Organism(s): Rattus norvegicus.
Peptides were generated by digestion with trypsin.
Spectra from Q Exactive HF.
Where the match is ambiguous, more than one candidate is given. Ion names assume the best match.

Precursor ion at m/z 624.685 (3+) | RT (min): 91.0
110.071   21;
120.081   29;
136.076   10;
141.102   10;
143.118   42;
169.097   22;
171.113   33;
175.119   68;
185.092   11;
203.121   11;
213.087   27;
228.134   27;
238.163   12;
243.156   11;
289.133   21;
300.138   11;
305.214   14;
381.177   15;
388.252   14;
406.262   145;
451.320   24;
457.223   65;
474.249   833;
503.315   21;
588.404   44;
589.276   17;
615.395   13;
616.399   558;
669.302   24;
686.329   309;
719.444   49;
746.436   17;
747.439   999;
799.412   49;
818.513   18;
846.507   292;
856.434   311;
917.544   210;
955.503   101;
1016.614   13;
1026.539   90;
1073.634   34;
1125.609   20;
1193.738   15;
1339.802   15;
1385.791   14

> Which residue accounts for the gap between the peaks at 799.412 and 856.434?
The separation is 57.022, consistent with glycine (G) at residue mass 57.021.

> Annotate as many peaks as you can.
141.102 -> PA-CO internal, 143.118 -> VA-CO internal, 169.097 -> PA internal, 171.113 -> VA internal, 175.119 -> y1, 185.092 -> PD-CO internal, 213.087 -> PD internal, 228.134 -> AVG internal, 289.133 -> y2-NH3, 300.138 -> PAM internal, 305.214 -> tag ion, 381.177 -> PDPA internal, 406.262 -> b1, 457.223 -> y4-NH3, 474.249 -> y4, 503.315 -> b2, 588.404 -> a3, 589.276 -> y5, 616.399 -> b3, 669.302 -> y6-NH3, 686.329 -> y6, 719.444 -> a4, 747.439 -> b4, 799.412 -> y7, 818.513 -> a5, 846.507 -> b5, 856.434 -> y8, 917.544 -> b6, 955.503 -> y9, 1016.614 -> b7, 1026.539 -> y10, 1073.634 -> b8, 1125.609 -> y11

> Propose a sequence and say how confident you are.
1. (+304.21)-TPLMVAVGLPDPAMR	0.99

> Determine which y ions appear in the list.
y1, y4, y5, y6, y7, y8, y9, y10 and y11.

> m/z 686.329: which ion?
The ion y6 gives the peak at m/z 686.329; it corresponds to the last 6 residues (PDPAMR), charge 1+.

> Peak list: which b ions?
b1, b2, b3, b4, b5, b6, b7 and b8.

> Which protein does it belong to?
Ankyrin repeat domain 63 (Ankrd63, A0A8I6AAG2), residues 49 to 63.